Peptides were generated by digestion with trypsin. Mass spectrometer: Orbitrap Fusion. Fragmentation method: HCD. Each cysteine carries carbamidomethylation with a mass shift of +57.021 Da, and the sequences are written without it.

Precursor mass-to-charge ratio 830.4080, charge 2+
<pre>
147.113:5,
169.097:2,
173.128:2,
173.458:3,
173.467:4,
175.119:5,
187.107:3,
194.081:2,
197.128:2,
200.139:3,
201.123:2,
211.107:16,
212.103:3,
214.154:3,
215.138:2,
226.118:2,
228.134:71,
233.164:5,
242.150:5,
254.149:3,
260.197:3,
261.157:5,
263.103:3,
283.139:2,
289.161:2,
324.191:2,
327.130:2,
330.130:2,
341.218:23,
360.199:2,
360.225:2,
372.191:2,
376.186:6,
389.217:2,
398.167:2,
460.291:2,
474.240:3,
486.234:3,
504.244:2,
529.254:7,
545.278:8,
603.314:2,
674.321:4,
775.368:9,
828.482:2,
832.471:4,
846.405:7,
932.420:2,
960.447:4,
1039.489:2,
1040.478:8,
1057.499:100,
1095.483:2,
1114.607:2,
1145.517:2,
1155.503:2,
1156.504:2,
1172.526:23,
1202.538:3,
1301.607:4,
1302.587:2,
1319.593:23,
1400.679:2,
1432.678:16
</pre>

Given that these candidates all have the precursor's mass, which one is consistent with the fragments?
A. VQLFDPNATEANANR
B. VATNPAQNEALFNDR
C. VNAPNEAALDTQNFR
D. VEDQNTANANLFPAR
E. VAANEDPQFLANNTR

A: VQLFDPNATEANANR. In terms of matched b and y ions, the counts are 17 for A, 1 for B, 1 for C, 1 for D and 3 for E.

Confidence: confident
Assignments: 175.119 -> y(1) | 289.161 -> y(2) | 360.199 -> y(3) | 474.240 -> y(4) | 545.278 -> y(5) | 674.321 -> y(6) | 775.368 -> y(7) | 846.405 -> y(8) | 960.447 -> y(9) | 1057.499 -> y(10) | 529.254 -> y(10)(2+) | 1172.526 -> y(11) | 1319.593 -> y(12) | 1432.678 -> y(13) | 228.134 -> b(2) | 341.218 -> b(3) | 603.314 -> b(5) | 1039.489 -> y(10)-18 | 1040.478 -> y(10)-17 | 1155.503 -> y(11)-17 | 211.107 -> b(2)-17 | 324.191 -> b(3)-17 | 200.139 -> a(2) | 212.103 -> int PN | 214.154 -> int QL-28 | 242.150 -> int QL | 263.103 -> int FD | 283.139 -> int PNA | 327.130 -> int DPN | 376.186 -> int LFD | 389.217 -> int QLF | 398.167 -> int DPNA | 504.244 -> int QLFD | 1156.504 -> y(11)-17 13C
Probably co-isolated: REDWEQSTLGVVNK/2 at m/z 830.92, with 147.113 -> y(1) | 261.157 -> y(2) | 360.225 -> y(3) | 1145.517 -> b(9) | 1202.538 -> b(10) | 1301.607 -> b(11) | 1400.679 -> b(12)